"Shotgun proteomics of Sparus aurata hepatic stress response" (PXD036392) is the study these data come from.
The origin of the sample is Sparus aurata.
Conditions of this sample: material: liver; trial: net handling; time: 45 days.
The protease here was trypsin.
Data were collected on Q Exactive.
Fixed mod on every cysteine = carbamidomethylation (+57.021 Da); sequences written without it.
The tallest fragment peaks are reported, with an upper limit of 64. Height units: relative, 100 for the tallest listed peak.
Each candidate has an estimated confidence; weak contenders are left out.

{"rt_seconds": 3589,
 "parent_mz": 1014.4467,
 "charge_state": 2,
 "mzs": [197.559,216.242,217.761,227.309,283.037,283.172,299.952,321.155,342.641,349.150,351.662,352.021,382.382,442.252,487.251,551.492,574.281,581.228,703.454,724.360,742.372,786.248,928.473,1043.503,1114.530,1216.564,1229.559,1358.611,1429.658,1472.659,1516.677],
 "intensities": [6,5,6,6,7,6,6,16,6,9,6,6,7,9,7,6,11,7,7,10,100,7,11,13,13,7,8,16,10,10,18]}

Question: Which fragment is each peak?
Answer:
321.16 → a4
349.15 → b4
487.25 → y5
574.28 → y6
581.23 → b6-H2O
724.36 → y8-H2O
742.37 → y8
928.47 → y10
1043.50 → y11
1114.53 → y12
1229.56 → y13
1358.61 → y14
1429.66 → y15
1516.68 → y16

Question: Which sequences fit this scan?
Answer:
* SGGFYSAEDADSVPASGGPEK (prob. 99%)

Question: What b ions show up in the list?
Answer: b4.